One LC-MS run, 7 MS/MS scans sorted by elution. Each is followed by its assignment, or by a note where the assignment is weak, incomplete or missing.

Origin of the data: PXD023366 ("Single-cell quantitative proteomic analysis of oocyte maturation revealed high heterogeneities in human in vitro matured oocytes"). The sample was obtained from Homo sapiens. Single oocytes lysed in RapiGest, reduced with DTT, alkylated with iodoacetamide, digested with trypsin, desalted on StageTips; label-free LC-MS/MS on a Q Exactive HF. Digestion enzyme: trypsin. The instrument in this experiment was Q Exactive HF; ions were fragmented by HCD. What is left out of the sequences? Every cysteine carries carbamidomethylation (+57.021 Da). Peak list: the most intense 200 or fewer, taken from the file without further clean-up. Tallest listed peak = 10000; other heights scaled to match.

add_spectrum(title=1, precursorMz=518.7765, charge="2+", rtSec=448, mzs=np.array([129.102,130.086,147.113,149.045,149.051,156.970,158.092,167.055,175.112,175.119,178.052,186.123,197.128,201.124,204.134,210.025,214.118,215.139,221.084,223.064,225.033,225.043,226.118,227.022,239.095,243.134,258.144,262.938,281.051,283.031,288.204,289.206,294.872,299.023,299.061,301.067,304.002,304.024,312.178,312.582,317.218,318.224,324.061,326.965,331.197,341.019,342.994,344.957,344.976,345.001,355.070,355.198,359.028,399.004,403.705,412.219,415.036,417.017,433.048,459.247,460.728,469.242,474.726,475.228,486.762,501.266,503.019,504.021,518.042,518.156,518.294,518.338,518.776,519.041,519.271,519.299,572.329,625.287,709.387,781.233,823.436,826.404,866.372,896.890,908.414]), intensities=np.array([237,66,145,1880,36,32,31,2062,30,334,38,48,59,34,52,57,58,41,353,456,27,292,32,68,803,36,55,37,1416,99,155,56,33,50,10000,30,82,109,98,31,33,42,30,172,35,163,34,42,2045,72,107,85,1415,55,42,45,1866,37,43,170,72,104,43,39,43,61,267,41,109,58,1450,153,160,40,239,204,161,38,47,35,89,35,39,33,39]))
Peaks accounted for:
y1+ +R	175.119
y2+ +H	312.178
y3+ +F	459.247
y4+ +L	572.329
y5+ +H	709.387
y5++	355.198
y6+ +N	823.436
y6++	412.219
y7++ +N	469.242
b2+ +VN	214.118
y1-NH3+	158.092
y6-NH3++	403.705
y7-NH3++	460.728
a2+	186.123
prec++	518.776
Suggested sequence: VNNHLFHR
Confidence in the match: 0.90
Could also be: none in contention

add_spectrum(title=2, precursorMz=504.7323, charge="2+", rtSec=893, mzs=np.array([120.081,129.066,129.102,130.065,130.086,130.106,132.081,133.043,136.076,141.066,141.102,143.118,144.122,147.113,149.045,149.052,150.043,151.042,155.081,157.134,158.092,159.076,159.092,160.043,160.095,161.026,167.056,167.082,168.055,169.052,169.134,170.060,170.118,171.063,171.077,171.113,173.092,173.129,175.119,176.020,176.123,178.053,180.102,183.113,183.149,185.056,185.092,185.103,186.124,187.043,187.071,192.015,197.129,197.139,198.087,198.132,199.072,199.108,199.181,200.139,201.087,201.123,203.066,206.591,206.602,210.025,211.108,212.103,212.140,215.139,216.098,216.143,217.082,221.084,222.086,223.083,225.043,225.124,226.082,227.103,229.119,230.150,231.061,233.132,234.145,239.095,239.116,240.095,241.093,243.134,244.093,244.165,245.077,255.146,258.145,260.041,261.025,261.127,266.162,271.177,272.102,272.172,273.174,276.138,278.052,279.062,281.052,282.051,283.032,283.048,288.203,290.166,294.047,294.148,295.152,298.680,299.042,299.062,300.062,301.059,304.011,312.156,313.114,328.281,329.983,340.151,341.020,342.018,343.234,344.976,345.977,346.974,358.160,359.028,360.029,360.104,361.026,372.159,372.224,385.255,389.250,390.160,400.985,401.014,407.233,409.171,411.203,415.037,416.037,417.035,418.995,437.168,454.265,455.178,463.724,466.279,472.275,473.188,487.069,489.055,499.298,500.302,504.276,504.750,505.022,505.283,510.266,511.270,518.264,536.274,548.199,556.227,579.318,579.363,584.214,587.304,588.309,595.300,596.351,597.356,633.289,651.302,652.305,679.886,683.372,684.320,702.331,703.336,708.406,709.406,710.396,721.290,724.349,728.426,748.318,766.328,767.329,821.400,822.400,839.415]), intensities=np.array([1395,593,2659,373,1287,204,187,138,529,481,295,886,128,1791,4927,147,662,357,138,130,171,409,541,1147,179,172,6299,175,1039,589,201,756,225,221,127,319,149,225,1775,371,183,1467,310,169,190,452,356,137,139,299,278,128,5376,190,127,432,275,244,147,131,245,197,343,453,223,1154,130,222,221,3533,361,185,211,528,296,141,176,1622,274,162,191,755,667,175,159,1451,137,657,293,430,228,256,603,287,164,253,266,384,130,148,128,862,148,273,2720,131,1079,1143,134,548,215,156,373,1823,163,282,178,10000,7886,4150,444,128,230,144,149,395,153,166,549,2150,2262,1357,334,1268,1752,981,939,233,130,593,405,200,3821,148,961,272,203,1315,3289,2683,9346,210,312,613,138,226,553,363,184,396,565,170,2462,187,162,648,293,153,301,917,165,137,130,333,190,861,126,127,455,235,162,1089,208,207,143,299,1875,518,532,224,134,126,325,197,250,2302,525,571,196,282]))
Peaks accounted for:
y1+ +K	147.113
y2+ +M(+15.99)	294.148
y3+ +L	407.233
y4+ +E	536.274
y5+ +D	651.302
y6+ +D	766.328
b2+ +EL	243.134
b3+ +D	358.160
b4+ +D	473.188
y1-H2O+	129.102
y1-NH3+	130.086
y2-CH4SO+	230.150
y2-H2O+	276.138
y3-CH4SO+	343.234
y4-CH4SO+	472.275
y4-H2O+	518.264
y5-CH4SO+	587.304
y5-H2O+	633.289
y6-CH4SO+	702.331
y6-H2O+	748.318
b2-H2O+	225.124
b3-H2O+	340.151
b4-H2O+	455.178
a2+	215.139
y1-H2O+ isotope	130.106
a2+ isotope	216.143
y2+ isotope	295.152
y5-CH4SO+ isotope	588.309
y5+ isotope	652.305
y6-CH4SO+ isotope	703.336
y6+ isotope	767.329
Suggested sequence: ELDDELM(+15.99)K
Confidence in the match: 0.90
Could also be: none in contention

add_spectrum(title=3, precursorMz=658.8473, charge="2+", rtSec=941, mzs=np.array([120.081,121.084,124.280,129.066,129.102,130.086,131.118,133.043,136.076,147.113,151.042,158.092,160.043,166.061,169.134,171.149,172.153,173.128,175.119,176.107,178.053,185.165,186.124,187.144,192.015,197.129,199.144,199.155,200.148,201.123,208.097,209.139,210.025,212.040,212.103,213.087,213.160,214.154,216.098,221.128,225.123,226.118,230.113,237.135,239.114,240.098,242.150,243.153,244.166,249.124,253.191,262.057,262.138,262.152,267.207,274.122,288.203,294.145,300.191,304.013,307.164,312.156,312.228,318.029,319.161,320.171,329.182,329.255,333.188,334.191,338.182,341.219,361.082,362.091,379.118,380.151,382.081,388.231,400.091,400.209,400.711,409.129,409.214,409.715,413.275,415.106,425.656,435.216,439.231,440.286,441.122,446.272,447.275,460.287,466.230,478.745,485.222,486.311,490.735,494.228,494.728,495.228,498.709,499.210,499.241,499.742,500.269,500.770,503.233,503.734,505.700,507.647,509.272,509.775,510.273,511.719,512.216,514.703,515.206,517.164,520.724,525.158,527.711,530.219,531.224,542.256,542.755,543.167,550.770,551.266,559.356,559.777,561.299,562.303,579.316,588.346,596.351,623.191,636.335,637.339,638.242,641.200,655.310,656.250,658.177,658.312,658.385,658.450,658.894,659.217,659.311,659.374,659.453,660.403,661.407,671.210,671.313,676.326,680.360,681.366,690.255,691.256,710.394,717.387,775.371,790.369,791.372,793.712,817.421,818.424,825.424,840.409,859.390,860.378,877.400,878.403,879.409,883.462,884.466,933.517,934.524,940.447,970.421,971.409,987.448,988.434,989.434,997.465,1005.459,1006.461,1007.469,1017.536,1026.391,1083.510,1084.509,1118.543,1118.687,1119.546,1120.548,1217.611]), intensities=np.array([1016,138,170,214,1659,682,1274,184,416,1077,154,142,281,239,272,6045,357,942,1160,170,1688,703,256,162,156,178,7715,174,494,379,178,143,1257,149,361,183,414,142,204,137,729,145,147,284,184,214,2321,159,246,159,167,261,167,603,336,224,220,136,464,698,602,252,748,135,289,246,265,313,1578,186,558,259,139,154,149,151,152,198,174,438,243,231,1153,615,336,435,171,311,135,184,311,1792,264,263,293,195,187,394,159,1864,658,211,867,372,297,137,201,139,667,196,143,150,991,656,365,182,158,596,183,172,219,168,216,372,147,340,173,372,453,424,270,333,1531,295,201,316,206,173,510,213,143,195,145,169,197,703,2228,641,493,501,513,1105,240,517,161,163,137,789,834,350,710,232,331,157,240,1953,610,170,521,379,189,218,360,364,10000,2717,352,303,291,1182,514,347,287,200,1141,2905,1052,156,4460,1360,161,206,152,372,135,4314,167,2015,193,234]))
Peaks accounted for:
y1+ +R	175.119
y2+ +S	262.152
y3+ +A	333.188
y4+ +I	446.272
y5+ +D	561.299
y6+ +D	676.326
y7+ +N	790.369
y8+ +S	877.400
y9+ +Q	1005.459
y9++	503.233
y10+ +I	1118.543
y10++	559.777
y11+ +V	1217.611
b2+ +VV	199.144
b3+ +I	312.228
b4+ +Q	440.286
y1-NH3+	158.092
y8-H2O+	859.390
y8-NH3+	860.378
y9-H2O+	987.448
y9-NH3+	988.434
y9-H2O++	494.228
y10-H2O++	550.770
a2+	171.149
internal-VI-CO	185.165
internal-VI	213.160
internal-IQ-CO	214.154
internal-QS	216.098
internal-IQ	242.150
internal-IQS	329.182
internal-VIQ	341.219
a2+ isotope	172.153
b2+ isotope	200.148
internal-IQ isotope	243.153
y3+ isotope	334.191
y4+ isotope	447.275
y9-H2O++ isotope	494.728
y9-H2O++ 2nd isotope	495.228
y9++ isotope	503.734
y5+ isotope	562.303
y7+ isotope	791.372
y8+ isotope	878.403
y8+ 2nd isotope	879.409
y9-NH3+ isotope	989.434
y9+ isotope	1006.461
y9+ 2nd isotope	1007.469
y10+ isotope	1119.546
y10+ 2nd isotope	1120.548
Suggested sequence: VVIQSNDDIASR
Confidence in the match: 0.99
Could also be: none in contention

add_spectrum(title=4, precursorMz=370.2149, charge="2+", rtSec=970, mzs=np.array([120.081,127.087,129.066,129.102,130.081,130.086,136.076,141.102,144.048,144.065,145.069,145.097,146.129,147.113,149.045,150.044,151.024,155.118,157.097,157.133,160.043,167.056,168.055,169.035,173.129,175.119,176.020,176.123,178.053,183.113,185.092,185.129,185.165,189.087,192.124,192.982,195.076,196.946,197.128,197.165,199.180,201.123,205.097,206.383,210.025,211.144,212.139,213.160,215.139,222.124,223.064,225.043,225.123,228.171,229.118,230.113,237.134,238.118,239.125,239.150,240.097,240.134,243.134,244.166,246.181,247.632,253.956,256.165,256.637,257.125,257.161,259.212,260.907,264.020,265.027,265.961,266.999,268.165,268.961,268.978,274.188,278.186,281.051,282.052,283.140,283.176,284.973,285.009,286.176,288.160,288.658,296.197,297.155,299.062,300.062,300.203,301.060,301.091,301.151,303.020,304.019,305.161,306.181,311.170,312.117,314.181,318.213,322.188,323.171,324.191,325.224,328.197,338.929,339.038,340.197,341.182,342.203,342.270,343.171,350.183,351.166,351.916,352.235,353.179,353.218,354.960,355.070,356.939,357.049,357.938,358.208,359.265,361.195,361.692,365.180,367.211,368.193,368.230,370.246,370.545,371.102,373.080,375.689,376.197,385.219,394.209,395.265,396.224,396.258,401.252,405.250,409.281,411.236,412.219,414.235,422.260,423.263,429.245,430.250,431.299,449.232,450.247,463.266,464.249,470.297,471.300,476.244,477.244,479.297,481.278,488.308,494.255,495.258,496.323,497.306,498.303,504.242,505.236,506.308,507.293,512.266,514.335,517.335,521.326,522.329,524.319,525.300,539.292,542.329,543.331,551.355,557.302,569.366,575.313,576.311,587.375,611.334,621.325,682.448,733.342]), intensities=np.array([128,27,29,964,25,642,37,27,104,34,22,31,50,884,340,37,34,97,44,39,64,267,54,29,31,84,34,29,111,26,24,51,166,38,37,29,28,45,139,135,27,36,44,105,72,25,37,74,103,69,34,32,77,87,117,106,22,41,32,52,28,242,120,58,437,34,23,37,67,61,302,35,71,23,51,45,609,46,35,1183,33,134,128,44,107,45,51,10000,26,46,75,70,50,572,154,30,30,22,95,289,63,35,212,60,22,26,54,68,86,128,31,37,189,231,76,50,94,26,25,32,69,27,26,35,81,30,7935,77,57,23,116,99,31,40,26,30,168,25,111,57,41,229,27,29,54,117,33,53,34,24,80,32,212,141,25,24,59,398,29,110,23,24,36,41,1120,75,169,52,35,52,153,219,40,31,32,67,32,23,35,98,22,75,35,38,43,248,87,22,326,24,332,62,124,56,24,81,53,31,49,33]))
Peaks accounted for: none made
Suggested sequence: unidentified

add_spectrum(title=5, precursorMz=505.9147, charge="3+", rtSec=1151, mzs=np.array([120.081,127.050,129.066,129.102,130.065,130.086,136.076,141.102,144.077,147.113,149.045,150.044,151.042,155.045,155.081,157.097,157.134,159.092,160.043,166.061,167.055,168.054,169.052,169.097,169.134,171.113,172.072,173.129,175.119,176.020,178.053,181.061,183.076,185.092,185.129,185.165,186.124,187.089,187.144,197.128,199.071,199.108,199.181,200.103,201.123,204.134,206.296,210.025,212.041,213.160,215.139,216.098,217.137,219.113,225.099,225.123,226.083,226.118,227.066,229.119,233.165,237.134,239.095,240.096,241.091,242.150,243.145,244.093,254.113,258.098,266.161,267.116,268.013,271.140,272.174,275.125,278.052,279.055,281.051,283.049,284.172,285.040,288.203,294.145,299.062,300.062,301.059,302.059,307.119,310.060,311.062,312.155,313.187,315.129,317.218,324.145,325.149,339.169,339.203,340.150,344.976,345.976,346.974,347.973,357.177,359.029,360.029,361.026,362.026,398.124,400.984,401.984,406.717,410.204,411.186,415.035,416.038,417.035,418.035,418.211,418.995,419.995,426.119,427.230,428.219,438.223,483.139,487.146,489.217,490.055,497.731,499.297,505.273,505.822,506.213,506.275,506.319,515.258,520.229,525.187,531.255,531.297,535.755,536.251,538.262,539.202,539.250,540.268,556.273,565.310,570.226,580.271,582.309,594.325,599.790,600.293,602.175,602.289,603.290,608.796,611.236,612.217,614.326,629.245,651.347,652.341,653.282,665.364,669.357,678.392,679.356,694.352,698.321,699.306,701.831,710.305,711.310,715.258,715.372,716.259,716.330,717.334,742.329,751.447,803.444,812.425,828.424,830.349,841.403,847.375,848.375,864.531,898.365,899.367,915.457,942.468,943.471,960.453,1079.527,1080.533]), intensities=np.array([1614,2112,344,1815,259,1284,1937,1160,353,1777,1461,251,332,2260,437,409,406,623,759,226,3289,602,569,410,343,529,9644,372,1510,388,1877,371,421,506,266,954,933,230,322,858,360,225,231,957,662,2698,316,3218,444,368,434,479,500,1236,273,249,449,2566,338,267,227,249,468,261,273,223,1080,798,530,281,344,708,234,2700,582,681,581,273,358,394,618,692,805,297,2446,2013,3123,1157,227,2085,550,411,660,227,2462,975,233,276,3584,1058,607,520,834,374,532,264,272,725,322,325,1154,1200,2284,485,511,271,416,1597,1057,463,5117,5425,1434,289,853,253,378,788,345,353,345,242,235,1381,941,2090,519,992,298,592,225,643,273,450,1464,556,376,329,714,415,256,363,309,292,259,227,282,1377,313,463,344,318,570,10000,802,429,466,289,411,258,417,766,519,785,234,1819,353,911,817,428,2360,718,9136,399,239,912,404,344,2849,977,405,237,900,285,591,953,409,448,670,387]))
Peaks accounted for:
y1+ +K	147.113
y2+ +H	284.172
y5+ +SGS	515.258
y6+ +S	602.289
y7+ +N	716.330
y8+ +M	847.375
y9+ +L	960.453
b2+ +QD	244.093
b3+ +L	357.177
b5+ +AQ	556.273
b6+ +L	669.357
y1-H2O+	129.102
y1-NH3+	130.086
y2-H2O+	266.161
y7-H2O+	698.321
y7-NH3+	699.306
y8-NH3+	830.349
y10-H2O++	535.755
y10-NH3++	536.251
b2-H2O+	226.083
b2-NH3+	227.066
b3-H2O+	339.169
b3-NH3+	340.150
b4-H2O+	410.204
b4-NH3+	411.186
b5-H2O+	538.262
b5-NH3+	539.250
b6-H2O+	651.347
a2+	216.098
y6+ isotope	603.290
y7+ isotope	717.334
y8+ isotope	848.375
Suggested sequence: QDLAQLMNSSGSHK
Confidence in the match: 0.90
Could also be: none in contention

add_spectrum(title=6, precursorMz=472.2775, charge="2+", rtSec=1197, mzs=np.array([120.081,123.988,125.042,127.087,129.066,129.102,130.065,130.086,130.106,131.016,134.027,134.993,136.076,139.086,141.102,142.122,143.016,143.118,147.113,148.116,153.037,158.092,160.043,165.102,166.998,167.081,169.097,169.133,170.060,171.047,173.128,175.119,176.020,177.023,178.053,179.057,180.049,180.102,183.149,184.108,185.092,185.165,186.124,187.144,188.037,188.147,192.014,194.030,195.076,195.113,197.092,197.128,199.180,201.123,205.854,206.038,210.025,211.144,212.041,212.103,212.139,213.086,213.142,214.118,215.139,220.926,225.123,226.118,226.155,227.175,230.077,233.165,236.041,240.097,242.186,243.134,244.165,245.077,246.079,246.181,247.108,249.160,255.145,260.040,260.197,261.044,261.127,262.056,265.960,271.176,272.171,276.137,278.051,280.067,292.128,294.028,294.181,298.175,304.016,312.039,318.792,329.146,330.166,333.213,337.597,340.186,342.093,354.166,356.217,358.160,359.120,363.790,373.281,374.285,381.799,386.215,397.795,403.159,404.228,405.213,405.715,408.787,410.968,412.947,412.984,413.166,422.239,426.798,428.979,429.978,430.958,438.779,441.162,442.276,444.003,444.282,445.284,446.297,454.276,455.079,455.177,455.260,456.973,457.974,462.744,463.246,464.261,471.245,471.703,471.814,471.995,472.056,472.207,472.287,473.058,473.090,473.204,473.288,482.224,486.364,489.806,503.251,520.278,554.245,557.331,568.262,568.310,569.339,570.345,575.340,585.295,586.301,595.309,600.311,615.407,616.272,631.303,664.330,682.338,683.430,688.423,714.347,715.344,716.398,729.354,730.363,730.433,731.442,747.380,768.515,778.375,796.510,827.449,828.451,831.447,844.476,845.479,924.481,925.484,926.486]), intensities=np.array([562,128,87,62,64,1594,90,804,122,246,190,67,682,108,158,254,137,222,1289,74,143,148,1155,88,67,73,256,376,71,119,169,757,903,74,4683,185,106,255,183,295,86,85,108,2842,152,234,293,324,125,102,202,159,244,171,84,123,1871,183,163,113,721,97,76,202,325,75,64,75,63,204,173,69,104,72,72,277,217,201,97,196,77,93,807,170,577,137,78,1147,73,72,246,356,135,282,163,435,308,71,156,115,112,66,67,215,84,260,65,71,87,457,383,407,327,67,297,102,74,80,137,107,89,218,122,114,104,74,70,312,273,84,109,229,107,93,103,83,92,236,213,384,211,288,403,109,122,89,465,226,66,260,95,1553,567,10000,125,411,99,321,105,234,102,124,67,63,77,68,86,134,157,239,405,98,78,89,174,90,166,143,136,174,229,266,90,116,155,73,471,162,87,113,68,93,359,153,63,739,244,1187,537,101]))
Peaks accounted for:
y1+ +K	147.113
y2+ +I	260.197
y3+ +I	373.281
y4+ +I	486.364
y5+ +E	615.407
y6+ +D	730.433
y7+ +N	844.476
b2+ +VN	214.118
b3+ +D	329.146
y1-H2O+	129.102
y1-NH3+	130.086
y2-H2O+	242.186
y7-NH3+	827.449
b2-NH3+	197.092
b4-NH3+	441.162
b5-NH3+	554.245
a2+	186.124
y1-H2O+ isotope	130.106
y1+ isotope	148.116
y3+ isotope	374.285
y6+ isotope	731.442
y7-NH3+ isotope	828.451
y7+ isotope	845.479
Suggested sequence: VNDEIIIK
Confidence in the match: 0.90
Could also be: none in contention

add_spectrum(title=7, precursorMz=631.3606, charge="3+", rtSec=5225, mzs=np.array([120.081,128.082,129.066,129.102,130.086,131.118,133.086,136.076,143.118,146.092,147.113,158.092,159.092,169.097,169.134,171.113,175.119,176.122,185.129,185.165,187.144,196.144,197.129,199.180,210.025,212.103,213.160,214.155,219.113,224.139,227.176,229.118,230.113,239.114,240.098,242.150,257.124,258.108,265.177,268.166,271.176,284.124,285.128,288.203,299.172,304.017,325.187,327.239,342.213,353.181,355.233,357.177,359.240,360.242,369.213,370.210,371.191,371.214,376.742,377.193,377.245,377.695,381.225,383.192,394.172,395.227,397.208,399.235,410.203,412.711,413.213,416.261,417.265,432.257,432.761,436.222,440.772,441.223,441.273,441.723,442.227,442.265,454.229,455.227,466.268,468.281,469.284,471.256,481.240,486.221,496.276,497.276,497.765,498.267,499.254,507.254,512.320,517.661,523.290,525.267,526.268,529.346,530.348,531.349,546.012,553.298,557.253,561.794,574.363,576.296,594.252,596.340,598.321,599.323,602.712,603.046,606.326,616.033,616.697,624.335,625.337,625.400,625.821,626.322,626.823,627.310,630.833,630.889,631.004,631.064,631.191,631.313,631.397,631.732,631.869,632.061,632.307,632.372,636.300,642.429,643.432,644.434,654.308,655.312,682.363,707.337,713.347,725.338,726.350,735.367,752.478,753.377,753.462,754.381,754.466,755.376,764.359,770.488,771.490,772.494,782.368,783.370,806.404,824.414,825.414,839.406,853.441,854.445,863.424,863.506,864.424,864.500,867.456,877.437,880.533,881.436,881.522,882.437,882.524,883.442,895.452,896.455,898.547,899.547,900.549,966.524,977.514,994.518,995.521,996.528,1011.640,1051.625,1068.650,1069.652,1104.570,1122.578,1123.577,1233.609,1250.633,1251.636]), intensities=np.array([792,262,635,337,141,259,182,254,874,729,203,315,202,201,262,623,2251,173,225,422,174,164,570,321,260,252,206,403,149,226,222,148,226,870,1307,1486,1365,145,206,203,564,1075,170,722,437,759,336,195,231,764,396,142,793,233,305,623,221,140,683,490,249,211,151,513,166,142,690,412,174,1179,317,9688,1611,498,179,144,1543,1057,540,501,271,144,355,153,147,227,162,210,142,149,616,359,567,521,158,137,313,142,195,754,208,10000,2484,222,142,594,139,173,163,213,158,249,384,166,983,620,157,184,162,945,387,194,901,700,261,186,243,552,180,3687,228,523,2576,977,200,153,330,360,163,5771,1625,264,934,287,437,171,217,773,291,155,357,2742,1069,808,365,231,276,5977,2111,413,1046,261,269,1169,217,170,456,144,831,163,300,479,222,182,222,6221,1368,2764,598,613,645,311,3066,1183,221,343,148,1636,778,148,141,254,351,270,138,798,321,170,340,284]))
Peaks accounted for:
y1+ +R	175.119
y2+ +L	288.203
y3+ +A	359.240
y4+ +G	416.261
y5+ +L	529.346
y5++	265.177
y6+ +L	642.429
y7+ +Q	770.488
y8+ +Q	898.547
y9+ +L	1011.640
y10+ +G	1068.650
b2+ +VP	197.129
b3+ +A	268.166
b4+ +D	383.192
b5+ +L	496.276
b6+ +G	553.298
b7+ +A	624.335
b8+ +E	753.377
b9+ +A	824.414
b10+ +G	881.436
b11+ +L	994.518
b12+ +Q	1122.578
b13+ +Q	1250.633
y1-NH3+	158.092
y2-NH3+	271.176
y3-NH3+	342.213
y4-NH3+	399.235
y5-NH3+	512.320
y6-NH3+	625.400
y7-NH3+	753.462
y8-NH3+	881.522
y10-NH3+	1051.625
b7-H2O+	606.326
b8-H2O+	735.367
b9-H2O+	806.404
b10-H2O+	863.424
b12-H2O+	1104.570
b13-NH3+	1233.609
a2+	169.134
a5+	468.281
a7+	596.340
a10+	853.441
a11+	966.524
internal-GA	129.066
internal-LG-CO	143.118
internal-PA	169.097
internal-LG	171.113
internal-AL	185.129
internal-LL-CO	199.180
internal-LQ-CO	214.155
internal-LL	227.176
internal-DL	229.118
internal-GAE-H2O	240.098
internal-LQ	242.150
internal-QQ	257.124
internal-GAE	258.108
internal-PAD	284.124
internal-GLQ	299.172
internal-QLL	355.233
internal-ADLG	357.177
internal-LQQ	370.210
internal-LGAE	371.191
internal-PADL	397.208
internal-PADLG	454.229
internal-PADLGA	525.267
y1+ isotope	176.122
internal-PAD isotope	285.128
y3+ isotope	360.242
internal-LQQ isotope	371.214
y4+ isotope	417.265
b5+ isotope	497.276
internal-PADLGA isotope	526.268
y5+ isotope	530.348
y5+ 2nd isotope	531.349
b7+ isotope	625.337
y6+ isotope	643.432
y6+ 2nd isotope	644.434
b8+ isotope	754.381
y7-NH3+ isotope	754.466
y7+ isotope	771.490
y7+ 2nd isotope	772.494
b9+ isotope	825.414
a10+ isotope	854.445
b10-H2O+ isotope	864.424
b10+ isotope	882.437
y8-NH3+ isotope	882.524
b10+ 2nd isotope	883.442
y8+ isotope	899.547
y8+ 2nd isotope	900.549
b11+ isotope	995.521
b11+ 2nd isotope	996.528
y10+ isotope	1069.652
b12+ isotope	1123.577
b13+ isotope	1251.636
Suggested sequence: VPADLGAEAGLQQLLGALR
Confidence in the match: 0.95
Could also be: none in contention